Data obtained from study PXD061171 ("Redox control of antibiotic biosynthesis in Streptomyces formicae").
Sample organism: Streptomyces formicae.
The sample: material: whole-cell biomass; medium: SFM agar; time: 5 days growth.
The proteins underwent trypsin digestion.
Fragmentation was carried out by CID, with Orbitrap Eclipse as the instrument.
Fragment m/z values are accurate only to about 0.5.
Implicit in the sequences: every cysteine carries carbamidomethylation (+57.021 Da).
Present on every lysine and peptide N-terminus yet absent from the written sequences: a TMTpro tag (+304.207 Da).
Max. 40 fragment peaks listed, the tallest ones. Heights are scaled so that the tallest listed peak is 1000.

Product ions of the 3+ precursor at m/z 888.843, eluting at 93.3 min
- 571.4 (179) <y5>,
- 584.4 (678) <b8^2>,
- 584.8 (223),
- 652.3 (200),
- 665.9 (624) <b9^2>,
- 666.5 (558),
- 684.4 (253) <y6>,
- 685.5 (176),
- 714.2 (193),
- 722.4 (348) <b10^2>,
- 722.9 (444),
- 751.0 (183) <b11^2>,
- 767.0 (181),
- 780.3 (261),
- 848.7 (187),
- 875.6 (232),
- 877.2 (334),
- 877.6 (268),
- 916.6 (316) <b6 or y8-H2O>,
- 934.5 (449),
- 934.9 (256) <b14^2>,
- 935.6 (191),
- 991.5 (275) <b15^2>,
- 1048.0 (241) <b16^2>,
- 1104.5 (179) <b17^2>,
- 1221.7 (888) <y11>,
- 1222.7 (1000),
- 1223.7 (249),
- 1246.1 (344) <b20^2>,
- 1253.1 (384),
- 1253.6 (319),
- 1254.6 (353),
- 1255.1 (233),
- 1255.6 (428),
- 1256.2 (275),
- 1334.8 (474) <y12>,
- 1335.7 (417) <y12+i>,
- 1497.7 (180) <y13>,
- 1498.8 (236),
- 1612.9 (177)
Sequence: EALQLGHNYIGTEHILLGLIR
Posterior probability: 99%
Close rivals: nothing close
Modified residues: only the fixed ones; Formula: C115[13C]7H199N31[15N]2O33; Explained intensity: 44%; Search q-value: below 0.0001; Measured neutral mass: 2663.507 Da; Order not shown by the fragments: E1-N8, T12-H14, G18-I20